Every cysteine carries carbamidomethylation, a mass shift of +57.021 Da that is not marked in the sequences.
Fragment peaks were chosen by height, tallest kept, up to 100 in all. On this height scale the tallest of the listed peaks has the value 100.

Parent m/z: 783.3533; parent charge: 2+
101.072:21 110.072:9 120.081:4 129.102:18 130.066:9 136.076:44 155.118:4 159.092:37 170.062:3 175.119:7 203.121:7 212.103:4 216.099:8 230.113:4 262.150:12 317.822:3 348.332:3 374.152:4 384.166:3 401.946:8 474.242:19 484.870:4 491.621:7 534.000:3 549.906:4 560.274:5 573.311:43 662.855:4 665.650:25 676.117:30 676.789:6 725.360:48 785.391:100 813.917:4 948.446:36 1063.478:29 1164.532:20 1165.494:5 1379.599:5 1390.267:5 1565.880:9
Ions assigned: 175.12 y(1); 474.24 y(4); 573.31 y(5); 785.39 y(7); 948.45 y(8); 1063.48 y(9); 1164.53 y(10); 384.17 b(3)-H2O; 212.10 internal QT-H2O; 216.10 internal SQ; 230.11 internal QT; 101.07 Imm-Q; 136.08 Imm-Y; 159.09 Imm-W
Top candidate: WSQTDYPDVGNQR
Estimated confidence: 99%
Modified residues: none | Calculated mass: 1564.6906 Da | Mass error: +0.9 ppm | Explained intensity: 60% | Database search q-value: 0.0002 | Protein: Serine/threonine-protein phosphatase (TB927.1.4050, Q4GYH2) | Neutral mass: 1564.692 Da | Order not shown by the fragments: W1-Q3, P7-D8, G10-Q12

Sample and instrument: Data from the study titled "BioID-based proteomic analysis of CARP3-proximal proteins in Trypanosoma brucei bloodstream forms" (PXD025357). This sample is of Trypanosoma brucei origin. Sample conditions: material: cells; time: bloodstream form. Digested with trypsin. Instrument of acquisition: Q Exactive. Peaks come from MaxQuant's processed lists, in which most multiply charged fragments are given as 1+.